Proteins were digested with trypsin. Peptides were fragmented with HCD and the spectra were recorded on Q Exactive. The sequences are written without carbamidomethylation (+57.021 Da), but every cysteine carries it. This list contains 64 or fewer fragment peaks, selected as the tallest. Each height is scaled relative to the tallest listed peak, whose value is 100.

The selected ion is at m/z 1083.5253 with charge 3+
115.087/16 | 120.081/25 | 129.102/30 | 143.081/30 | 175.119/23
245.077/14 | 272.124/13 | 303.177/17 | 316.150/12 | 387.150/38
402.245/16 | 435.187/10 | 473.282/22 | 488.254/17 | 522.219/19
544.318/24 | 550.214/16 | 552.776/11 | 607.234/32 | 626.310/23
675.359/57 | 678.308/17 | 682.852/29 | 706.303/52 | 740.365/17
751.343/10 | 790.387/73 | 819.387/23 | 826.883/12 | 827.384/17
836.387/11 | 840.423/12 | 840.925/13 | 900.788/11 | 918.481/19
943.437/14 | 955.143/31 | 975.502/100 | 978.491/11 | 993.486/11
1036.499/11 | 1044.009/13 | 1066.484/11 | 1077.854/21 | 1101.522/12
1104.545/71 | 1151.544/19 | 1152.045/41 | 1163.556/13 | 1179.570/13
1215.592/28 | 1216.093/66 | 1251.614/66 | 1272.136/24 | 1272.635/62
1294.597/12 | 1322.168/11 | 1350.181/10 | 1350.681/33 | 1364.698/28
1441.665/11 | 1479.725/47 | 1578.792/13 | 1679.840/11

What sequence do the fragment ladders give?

The precursor at m/z 1083.5253, charge 3+, has a neutral mass of 3247.554 Da.

y ladder, read from the C-terminal end, beginning with water plus a proton (19.018):
y1 175.119: +156.101 = R
y2 303.177: +128.058 = Q
y3 402.245: +99.068 = V
y4 473.282: +71.037 = A
y5 544.318: +71.036 = A
y6 675.359: +131.041 = M
y7 790.387: +115.028 = D
y8 918.481: +128.094 = K
y9 975.502: +57.021 = G
y10 1104.545: +129.043 = E
y11 1251.614: +147.069 = F
y12 1364.698: +113.084 = L/I
y13 1479.725: +115.027 = D
y14 1578.792: +99.067 = V
y15 1679.840: +101.048 = T
Going from the last y ion to the whole peptide (MH+): 1568.72 = an open gap

The b ladder begins at 1.007 (a proton) and is read from the N-terminus:
b2 143.081: +142.074 = a gap consistent with A + A
b3 272.124: +129.043 = E
b4 387.150: +115.026 = D
b5 550.214: +163.064 = Y
b6 607.234: +57.020 = G
b7 706.303: +99.069 = V
b8 819.387: +113.084 = L/I
b? 1163.556: +344.169 = an open gap
b? 1294.597: +131.041 = M
b? 1441.665: +147.068 = F

Given the precursor mass, the b ion at 1441.665 and the y ion at 1679.840 break bonds that are 128.06 apart: Q

That gives [142.074 Da]EDYGVL[344.169 Da]MFQTVDLFEGKDMAAVQR; these steps do not settle the rest. L = Leu or Ile.

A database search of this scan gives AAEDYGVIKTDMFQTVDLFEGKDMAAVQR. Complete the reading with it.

AA accounts for the 142.074 gap (calc. 142.074).
KTD accounts for the 344.169 gap (calc. 344.170).
The peptide's calculated mass is 3247.553 Da.

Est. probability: 99%
Annotated peaks:
175.12  y1
303.18  y2
402.25  y3
473.28  y4
544.32  y5
675.36  y6
790.39  y7
918.48  y8
975.50  y9
488.25  y9²⁺
1104.55  y10
552.78  y10²⁺
1251.61  y11
626.31  y11²⁺
1364.70  y12
682.85  y12²⁺
1479.73  y13
740.37  y13²⁺
1578.79  y14
1679.84  y15
840.42  y15²⁺
1151.54  y20²⁺
1215.59  y21²⁺
1272.14  y22²⁺
1350.18  y24²⁺
143.08  b2
272.12  b3
387.15  b4
550.21  b5
607.23  b6
706.30  b7
819.39  b8
1163.56  b11
1294.60  b12
1441.67  b13
826.88  b15-H2O²⁺
115.09  a2
522.22  a5
678.31  a7
1077.85  precursor-NH3³⁺
245.08  int. ED
316.15  int. TVD
435.19  int. DYGV
120.08  immonium F
827.38  b15-H2O²⁺ 13C
840.93  y15²⁺ 13C
1152.05  y20²⁺ 13C
1216.09  y21²⁺ 13C
1272.64  y22²⁺ 13C